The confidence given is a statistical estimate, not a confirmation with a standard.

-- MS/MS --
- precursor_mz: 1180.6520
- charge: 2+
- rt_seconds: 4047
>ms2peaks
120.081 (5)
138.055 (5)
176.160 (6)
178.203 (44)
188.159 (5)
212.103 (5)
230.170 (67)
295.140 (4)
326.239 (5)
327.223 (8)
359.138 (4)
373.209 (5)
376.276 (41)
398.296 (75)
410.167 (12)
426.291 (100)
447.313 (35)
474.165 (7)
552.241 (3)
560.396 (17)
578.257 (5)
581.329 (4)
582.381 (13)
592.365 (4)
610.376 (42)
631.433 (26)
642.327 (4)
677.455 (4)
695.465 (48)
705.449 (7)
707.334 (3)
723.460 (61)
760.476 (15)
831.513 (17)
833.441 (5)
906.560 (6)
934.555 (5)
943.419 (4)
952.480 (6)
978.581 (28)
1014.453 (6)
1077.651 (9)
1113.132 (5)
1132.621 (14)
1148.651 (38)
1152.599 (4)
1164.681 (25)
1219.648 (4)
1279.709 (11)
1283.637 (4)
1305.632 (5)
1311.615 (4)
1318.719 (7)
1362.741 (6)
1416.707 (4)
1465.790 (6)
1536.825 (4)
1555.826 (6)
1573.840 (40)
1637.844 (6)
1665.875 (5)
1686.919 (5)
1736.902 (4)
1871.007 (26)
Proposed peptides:
1. (+229.16)-PVPSLPNM(+15.99)DSVFAEAIAK(+229.16) (very strong, 99%)
PTMs: a TMT 6/10/11-plex tag on the N-terminus, oxidation on M8 and a TMT 6/10/11-plex tag on K18; Formula: C101[13C]8H176N22[15N]2O31S; Precursor mass error: +1.3 ppm; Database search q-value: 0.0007; Stretches of unproven order: P3-S4, P6-N7
Interpreted peaks: immonium F at 120.081 | internal PN at 212.103 | cleaved tag at 230.170 | b1 at 327.223 | internal PNM(+15.99) at 359.138 | y1 at 376.276 | a2 at 398.296 | b2 at 426.291 | y2 at 447.313 | internal PNM(+15.99)D at 474.165 | y3 at 560.396 | a4 at 582.381 | b4-H2O at 592.365 | b4 at 610.376 | y4 at 631.433 | a5 at 695.465 | b5-H2O at 705.449 | b5 at 723.460 | y5 at 760.476 | y6 at 831.513 | a7 at 906.560 | b7 at 934.555 | y7 at 978.581 | y8 at 1077.651 | b9-CH4SO at 1132.621 | p-CH4SO^2 at 1148.651 | y9 at 1164.681 | b10-CH4SO at 1219.648 | y10 at 1279.709 | b11-CH4SO at 1318.719 | y11-CH4SO at 1362.741 | b12-CH4SO at 1465.790 | b13-CH4SO at 1536.825 | y13-CH4SO at 1573.840 | y13 at 1637.844 | b14-CH4SO at 1665.875 | y14-CH4SO at 1686.919 | b15-CH4SO at 1736.902 | y16-CH4SO at 1871.007

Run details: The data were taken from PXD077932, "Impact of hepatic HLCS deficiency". The sample was taken from Mus musculus. The sample: run type: fraction series; material: liver; genotype: Hlcs floxed; time: 24 h fasted; tmt mix: eGFP-injected control and iCre-injected Hlcs liver knockout; fraction: 7. Protein cleavage by trypsin. Instrument = Orbitrap Fusion Lumos; fragmentation = HCD.